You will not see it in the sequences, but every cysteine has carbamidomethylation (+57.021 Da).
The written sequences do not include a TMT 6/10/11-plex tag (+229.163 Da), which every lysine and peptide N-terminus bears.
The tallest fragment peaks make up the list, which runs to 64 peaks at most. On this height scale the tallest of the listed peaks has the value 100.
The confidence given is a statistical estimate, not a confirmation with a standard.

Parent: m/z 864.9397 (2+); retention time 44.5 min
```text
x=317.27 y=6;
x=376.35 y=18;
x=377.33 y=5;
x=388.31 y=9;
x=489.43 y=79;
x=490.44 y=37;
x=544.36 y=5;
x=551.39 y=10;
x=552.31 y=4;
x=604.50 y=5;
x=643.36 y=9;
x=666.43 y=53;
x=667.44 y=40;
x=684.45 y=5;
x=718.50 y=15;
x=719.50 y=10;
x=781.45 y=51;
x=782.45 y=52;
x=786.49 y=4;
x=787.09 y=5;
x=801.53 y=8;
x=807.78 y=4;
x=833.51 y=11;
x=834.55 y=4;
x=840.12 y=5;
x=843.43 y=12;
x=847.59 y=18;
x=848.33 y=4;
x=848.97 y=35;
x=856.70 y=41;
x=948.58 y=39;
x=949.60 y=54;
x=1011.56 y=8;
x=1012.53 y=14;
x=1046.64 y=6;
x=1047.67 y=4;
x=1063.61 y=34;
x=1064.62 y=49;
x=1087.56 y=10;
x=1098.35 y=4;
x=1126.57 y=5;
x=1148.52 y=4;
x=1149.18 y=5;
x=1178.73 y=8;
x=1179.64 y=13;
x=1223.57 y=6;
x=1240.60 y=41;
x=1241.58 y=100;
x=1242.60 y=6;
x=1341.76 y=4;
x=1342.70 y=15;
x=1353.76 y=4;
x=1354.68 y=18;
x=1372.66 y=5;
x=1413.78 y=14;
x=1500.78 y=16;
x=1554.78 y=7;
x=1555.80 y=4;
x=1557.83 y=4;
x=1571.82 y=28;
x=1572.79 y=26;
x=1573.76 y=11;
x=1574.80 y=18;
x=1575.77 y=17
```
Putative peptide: SAYDDTENDLK (near certain)
Formula: C68[13C]8H119N15[15N]2O28; Calculated monoisotopic mass: 1727.8620 Da; Precursor mass error: +1.7 ppm; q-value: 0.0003; Protein's organism: Homo sapiens; Observed mass: 1727.865 Da
Peak assignments:
mz,ion
376.35,y1
489.43,y2
604.50,y3
718.50,y4
847.59,y5
948.58,y6
1063.61,y7
1178.73,y8
1341.76,y9
317.27,b1
388.31,b2
551.39,b3
666.43,b4
781.45,b5
1011.56,b7
1240.60,b9
1353.76,b10
1046.64,y7-NH3
1223.57,b9-NH3
377.33,y1 M+1
552.31,b3 M+1
1047.67,y7-NH3 M+1

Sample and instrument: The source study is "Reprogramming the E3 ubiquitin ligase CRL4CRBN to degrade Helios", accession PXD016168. Species sampled: Homo sapiens. Sample details: run type: fraction series; strain: Jurkat; material: cells; health: T-cell acute lymphoblastic leukemia cell line; time: 4 hours; tmt channels: vehicle (DMSO) x3, ALV1 1 µM, ALV2 1 µM; fraction: 23. Digestion: trypsin. Mass spectrometer: Orbitrap Fusion Lumos. Fragmentation method: CID. Fragments were measured at unit resolution, so match them within 0.5 m/z.